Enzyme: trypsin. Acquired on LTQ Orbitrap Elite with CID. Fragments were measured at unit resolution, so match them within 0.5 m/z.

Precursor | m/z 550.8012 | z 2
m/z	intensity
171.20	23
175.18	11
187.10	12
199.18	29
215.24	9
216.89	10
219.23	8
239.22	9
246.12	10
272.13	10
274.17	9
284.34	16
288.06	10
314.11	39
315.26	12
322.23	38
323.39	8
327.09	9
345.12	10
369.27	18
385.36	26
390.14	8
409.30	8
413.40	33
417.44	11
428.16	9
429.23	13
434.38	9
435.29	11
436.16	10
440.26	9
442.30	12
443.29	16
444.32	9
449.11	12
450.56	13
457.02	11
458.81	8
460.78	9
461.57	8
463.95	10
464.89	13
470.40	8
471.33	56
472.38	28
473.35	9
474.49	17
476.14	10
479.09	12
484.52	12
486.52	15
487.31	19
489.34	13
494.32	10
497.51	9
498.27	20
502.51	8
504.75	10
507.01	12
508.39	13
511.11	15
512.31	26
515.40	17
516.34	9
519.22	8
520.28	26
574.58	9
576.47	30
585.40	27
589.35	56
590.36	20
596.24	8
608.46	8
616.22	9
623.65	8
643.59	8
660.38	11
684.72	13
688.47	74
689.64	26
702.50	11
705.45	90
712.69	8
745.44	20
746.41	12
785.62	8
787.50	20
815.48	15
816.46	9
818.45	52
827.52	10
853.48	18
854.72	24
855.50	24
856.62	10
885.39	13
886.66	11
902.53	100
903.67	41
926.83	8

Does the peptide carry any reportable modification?
No.

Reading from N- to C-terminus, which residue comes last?
Arginine, R.

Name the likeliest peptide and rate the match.
VVDVVDEAVR, probability 99%

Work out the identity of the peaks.
ion	m/z
a2	171.20
y1	175.18
b2	199.18
y2	274.17
b3	314.11
b4	413.40
b5-18	494.32
b5	512.31
y5	589.35
y5+i	590.36
y6	688.47
y6+i	689.64
y7	787.50
b8	827.52
y8	902.53
y8+i	903.67

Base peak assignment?
The ion at m/z 902.53 is y8, corresponding to the last 8 residues (DVVDEAVR), charge 1+.